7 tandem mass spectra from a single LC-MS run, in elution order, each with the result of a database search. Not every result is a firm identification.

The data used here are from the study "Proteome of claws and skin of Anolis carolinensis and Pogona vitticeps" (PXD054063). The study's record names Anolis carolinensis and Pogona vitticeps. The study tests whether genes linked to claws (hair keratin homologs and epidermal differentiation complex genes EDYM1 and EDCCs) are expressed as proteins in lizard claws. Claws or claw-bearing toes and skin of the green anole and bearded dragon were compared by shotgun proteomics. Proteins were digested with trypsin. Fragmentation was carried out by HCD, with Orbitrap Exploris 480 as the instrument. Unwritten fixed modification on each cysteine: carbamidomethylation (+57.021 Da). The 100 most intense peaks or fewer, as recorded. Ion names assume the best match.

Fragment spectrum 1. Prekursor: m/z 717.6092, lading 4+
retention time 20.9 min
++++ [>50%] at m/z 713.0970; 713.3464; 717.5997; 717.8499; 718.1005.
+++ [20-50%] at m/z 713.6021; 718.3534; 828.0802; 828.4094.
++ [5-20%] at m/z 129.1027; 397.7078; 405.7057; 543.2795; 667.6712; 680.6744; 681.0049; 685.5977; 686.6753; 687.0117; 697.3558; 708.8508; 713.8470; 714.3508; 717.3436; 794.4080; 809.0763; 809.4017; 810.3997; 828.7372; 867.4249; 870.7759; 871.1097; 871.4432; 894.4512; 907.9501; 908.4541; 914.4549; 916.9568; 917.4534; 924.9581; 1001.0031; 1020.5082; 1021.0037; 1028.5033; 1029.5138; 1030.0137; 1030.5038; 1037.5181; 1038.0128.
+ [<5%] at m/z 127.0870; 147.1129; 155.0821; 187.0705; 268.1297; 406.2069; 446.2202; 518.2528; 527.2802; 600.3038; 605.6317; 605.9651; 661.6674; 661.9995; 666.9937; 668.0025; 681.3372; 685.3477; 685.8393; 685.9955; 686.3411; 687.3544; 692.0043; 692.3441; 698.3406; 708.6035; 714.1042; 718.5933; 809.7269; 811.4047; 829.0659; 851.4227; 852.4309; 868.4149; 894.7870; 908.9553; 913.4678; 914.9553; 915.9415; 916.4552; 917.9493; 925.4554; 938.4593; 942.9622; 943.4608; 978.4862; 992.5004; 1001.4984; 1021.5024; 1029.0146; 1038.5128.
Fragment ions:
- 127.0870: internal GP-CO
- 129.1027: y_1-H2O
- 147.1129: y_1
- 155.0821: internal GP
- 187.0705: b_2
- 268.1297: internal GPP(+15.99)
- 405.7057: y_8++
- 406.2069: y_8++ isotope
- 446.2202: y_4
- 518.2528: y_11++
- 543.2795: y_5
- 600.3038: y_6
- 667.6712: b_22+++
- 668.0025: b_22+++ isotope
- 685.3477: y_30++++
- 685.5977: y_30++++ isotope
- 686.6753: b_23+++
- 687.0117: b_23+++ isotope
- 713.0970: p-H2O++++
- 713.3464: y_7
- 809.0763: y_26+++
- 810.3997: y_8
- 811.4047: y_8 isotope
- 828.0802: y_27+++
- 828.4094: y_27+++ isotope
- 828.7372: y_27+++ 2nd isotope
- 829.0659: y_27+++ 3rd isotope
- 867.4249: y_9
- 870.7759: y_28+++
- 871.1097: y_28+++ isotope
- 871.4432: y_28+++ 2nd isotope
- 894.4512: y_29+++
- 894.7870: y_29+++ isotope
- 907.9501: b_20-H2O++
- 908.4541: b_20-H2O++ isotope
- 908.9553: b_20-H2O++ 2nd isotope
- 913.4678: y_30+++
- 914.4549: y_20++
- 914.9553: y_20++ isotope
- 916.9568: b_20++
- 917.4534: b_20++ isotope
- 917.9493: b_20++ 2nd isotope
- 938.4593: y_10
- 942.9622: y_21++
- 943.4608: y_21++ isotope
- 992.5004: b_22-NH3++
- 1001.0031: b_22++
- 1001.4984: b_22++ isotope
- 1020.5082: b_23-H2O++
- 1021.0037: b_23-H2O++ isotope
- 1021.5024: b_23-H2O++ 2nd isotope
- 1029.5138: b_23++
- 1030.0137: b_23++ isotope
Match: EGAKGPRGETGPAGRPGEAGPAGPP(+15.99)GPP(+15.99)GEK
Confidence: fair
Runners-up: none

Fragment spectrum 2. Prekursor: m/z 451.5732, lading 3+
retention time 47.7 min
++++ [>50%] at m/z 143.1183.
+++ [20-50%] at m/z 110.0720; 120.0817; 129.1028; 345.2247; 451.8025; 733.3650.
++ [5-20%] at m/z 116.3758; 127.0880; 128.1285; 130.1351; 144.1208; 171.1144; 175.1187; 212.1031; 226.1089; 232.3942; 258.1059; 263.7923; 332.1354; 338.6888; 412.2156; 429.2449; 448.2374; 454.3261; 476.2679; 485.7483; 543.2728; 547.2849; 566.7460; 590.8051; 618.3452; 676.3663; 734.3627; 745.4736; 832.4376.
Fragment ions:
- 110.0720: immonium H
- 143.1183: a_2
- 144.1208: a_2 isotope
- 171.1144: b_2
- 175.1187: y_1
- 212.1031: internal PN
- 345.2247: y_3
- 476.2679: y_4
- 590.8051: y_11++
- 618.3452: b_6
- 733.3650: b_7
- 734.3627: b_7 isotope
- 832.4376: y_8
Match: GIPNHVDAAMLGR picked at isotope +2
Confidence: firm
Runners-up: none

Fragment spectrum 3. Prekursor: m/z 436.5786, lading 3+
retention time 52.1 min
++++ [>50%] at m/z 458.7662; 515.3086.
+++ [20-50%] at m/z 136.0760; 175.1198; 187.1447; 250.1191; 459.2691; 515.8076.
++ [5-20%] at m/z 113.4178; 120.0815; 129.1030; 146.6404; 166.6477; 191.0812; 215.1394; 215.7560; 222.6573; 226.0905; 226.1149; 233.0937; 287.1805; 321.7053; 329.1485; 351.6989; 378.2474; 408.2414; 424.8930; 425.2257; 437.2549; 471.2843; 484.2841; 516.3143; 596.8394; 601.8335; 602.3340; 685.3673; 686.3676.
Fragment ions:
- 136.0760: immonium Y
- 175.1198: y_1
- 187.1447: internal IT-CO
- 215.1394: internal IT
- 222.6573: y_3++
- 250.1191: a_2
- 287.1805: y_4++
- 351.6989: y_5++
- 408.2414: y_6++
- 458.7662: y_7++
- 459.2691: y_7++ isotope
- 515.3086: y_8++
- 515.8076: y_8++ isotope
- 516.3143: y_8++ 2nd isotope
- 596.8394: y_9++
- 685.3673: y_5-NH3
- 686.3676: y_5-NH3 isotope
Match: NYITIEELRR picked at isotope +1
Confidence: firm
Runners-up: none

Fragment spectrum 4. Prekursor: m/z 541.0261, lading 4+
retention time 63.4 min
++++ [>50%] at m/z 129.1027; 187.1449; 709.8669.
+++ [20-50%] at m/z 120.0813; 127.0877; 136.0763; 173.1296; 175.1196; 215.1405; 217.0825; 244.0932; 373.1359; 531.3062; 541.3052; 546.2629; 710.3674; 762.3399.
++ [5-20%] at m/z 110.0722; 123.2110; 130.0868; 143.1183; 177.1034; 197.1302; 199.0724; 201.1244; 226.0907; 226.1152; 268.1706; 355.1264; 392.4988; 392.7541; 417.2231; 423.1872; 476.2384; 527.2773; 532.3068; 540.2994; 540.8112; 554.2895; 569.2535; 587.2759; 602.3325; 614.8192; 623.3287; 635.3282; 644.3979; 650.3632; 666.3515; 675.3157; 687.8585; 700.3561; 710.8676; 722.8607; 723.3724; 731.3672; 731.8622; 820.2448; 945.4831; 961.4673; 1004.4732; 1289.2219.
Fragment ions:
- 175.1196: y_1
- 187.1449: a_2
- 197.1302: b_2-H2O
- 215.1405: b_2
- 355.1264: internal EDQ-H2O
- 373.1359: internal EDQ
- 417.2231: y_3
- 546.2629: y_4
- 569.2535: b_5-H2O
- 587.2759: b_5
- 614.8192: b_11++
- 623.3287: y_10++
- 675.3157: y_5
- 687.8585: y_11++
- 700.3561: b_6
- 722.8607: y_12-NH3++
- 731.3672: y_12++
- 731.8622: y_12++ isotope
- 762.3399: y_6
- 1004.4732: y_8
Match: TLEDQLSELKAK(+43.01)SEENQR
Confidence: tentative
Runners-up: TLEDQLSELK(+43.01)AKSEENQR (speculative)

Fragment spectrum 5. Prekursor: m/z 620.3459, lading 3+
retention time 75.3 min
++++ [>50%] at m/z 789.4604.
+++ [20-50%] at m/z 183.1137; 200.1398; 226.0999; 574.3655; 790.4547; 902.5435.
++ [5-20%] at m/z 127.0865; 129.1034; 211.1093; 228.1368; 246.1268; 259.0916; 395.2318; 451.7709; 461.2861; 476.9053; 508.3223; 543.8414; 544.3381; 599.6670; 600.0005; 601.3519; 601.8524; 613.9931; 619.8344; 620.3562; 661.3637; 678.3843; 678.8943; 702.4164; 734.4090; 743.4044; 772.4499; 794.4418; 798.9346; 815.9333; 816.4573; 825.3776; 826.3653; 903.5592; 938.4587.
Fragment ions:
- 129.1034: y_1-H2O
- 200.1398: a_2
- 211.1093: b_2-NH3
- 228.1368: b_2
- 395.2318: y_7++
- 451.7709: y_8++
- 461.2861: y_4
- 508.3223: y_9++
- 574.3655: y_5
- 613.9931: p-H2O+++
- 702.4164: y_6
- 789.4604: y_7
- 815.9333: y_14++
- 825.3776: b_7-H2O
- 826.3653: b_7-NH3
- 902.5435: y_8
- 938.4587: b_8-H2O
Match: QVDEKDQLISQLTRGK picked at isotope +1
Confidence: good
Runners-up: none

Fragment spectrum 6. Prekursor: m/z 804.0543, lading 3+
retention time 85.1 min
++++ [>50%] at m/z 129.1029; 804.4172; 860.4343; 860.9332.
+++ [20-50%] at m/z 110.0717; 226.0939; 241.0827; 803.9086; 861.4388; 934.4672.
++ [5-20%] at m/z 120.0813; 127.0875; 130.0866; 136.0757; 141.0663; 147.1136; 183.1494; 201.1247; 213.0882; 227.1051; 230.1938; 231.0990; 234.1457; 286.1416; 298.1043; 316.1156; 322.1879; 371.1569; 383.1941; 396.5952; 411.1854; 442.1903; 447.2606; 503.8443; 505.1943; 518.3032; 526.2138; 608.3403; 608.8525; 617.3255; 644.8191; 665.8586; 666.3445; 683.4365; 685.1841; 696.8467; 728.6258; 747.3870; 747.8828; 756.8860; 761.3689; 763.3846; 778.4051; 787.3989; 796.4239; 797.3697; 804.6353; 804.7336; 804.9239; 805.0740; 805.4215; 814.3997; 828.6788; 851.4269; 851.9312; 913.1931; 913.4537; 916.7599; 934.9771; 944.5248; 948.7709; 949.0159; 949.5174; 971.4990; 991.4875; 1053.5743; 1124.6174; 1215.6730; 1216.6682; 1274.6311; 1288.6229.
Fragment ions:
- 120.0813: immonium F
- 129.1029: y_1-H2O
- 130.0866: y_1-NH3
- 136.0757: immonium Y
- 147.1136: y_1
- 231.0990: a_2
- 234.1457: y_2
- 241.0827: b_2-H2O
- 286.1416: internal GLD
- 298.1043: b_3-H2O
- 316.1156: b_3
- 411.1854: b_4-H2O
- 447.2606: y_4
- 505.1943: internal PEYD
- 526.2138: b_5-H2O
- 608.3403: y_11++
- 665.8586: y_12++
- 747.3870: y_13++
- 747.8828: y_13++ isotope
- 851.4269: y_15-H2O++
- 851.9312: y_15-H2O++ isotope
- 860.4343: y_15++
- 860.9332: y_15++ isotope
- 861.4388: y_15++ 2nd isotope
- 991.4875: y_17++
- 1215.6730: y_11
- 1216.6682: y_11 isotope
Match: EEGLDFPEYDGIDRVIDVNSK
Confidence: good
Runners-up: none

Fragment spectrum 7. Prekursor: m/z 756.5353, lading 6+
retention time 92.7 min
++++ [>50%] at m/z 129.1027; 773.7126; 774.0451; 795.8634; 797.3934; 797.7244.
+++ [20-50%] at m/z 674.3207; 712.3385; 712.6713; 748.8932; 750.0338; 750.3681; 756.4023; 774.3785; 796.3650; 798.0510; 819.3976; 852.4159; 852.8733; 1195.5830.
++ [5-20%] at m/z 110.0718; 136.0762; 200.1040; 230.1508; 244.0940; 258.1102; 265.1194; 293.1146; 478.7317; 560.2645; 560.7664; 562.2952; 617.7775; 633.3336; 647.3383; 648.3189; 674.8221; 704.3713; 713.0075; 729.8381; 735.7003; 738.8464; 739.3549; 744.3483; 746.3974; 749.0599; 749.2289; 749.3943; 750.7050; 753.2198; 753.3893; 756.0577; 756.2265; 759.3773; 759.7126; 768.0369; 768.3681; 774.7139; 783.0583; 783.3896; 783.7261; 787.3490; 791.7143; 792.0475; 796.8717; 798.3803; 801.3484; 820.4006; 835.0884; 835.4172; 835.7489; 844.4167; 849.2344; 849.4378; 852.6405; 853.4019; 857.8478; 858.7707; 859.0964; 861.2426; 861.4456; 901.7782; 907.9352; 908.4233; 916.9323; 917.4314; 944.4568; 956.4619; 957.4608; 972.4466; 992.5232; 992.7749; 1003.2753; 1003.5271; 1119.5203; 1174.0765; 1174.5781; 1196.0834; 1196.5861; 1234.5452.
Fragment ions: nothing assigned
Match: no confident match